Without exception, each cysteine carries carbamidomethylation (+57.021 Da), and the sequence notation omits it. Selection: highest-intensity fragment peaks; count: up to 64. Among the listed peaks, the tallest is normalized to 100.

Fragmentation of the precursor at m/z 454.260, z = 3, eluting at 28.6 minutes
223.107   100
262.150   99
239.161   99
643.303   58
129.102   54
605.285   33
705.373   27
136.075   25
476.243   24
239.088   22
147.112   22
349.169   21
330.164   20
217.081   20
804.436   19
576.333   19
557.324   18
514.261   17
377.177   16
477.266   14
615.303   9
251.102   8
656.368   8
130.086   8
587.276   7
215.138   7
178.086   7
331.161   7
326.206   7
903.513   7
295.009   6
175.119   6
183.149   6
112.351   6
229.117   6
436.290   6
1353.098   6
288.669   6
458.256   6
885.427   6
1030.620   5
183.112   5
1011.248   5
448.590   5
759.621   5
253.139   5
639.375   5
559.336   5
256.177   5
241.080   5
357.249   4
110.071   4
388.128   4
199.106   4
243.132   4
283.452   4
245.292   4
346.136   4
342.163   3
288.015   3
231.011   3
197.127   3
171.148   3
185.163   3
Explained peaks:
- y1 +K, 147.112
- y3 +SD, 349.169
- y4 +K, 477.266
- y5 +V, 576.333
- y5²⁺, 288.669
- y6 +E, 705.373
- y7 +V, 804.436
- y8 +V, 903.513
- b4, 458.256
- b5 +V, 557.324
- y1-H2O, 129.102
- y1-NH3, 130.086
- y3-H2O, 331.161
- b2-NH3, 199.106
- b6-NH3, 639.375
- precursor-NH3³⁺, 448.590
Best candidate: KSELVVEVKSDK - 0.99
Modifications: none
Formula: C59H105N15O21
Monoisotopic mass: 1359.7609 Da
Share of listed intensity explained: 25%
Backbone bonds with an ion: 7 of 11
Protein's organism: Homo sapiens
Measured neutral mass: 1359.758 Da

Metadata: Organism(s): Homo sapiens. Proteins were digested with trypsin. Fragmentation method: HCD.